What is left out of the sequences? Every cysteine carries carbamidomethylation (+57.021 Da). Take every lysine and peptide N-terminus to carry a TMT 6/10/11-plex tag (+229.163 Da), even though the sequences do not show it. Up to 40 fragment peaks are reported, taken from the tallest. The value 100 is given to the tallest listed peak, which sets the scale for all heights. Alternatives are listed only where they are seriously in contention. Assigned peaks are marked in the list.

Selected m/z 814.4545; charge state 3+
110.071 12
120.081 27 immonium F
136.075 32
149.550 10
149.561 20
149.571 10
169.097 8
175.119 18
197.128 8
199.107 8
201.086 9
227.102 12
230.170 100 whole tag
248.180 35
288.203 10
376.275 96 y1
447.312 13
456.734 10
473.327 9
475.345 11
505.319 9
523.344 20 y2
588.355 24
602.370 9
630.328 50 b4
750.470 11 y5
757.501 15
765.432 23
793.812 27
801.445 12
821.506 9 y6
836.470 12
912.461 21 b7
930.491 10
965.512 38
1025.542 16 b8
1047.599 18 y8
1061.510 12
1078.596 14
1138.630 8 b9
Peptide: DGLDPQGLLQQPEAGGIFK (99%)
Modifications: only the fixed ones | Theoretical neutral mass: 2440.3368 Da | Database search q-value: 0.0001 | From protein: Regucalcin (RGN, Q06AA3) | Protein positions: 265-283 | Organism: Sus scrofa | Neutral mass: 2440.342 Da | Residues the ladder does not order: D1-D4, P5-G7, P12-E13, G15-I17

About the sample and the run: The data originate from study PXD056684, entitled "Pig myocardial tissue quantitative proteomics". Species sampled: Sus scrofa domesticus. Proteolysis: trypsin. Run on Orbitrap Fusion, fragmented with HCD.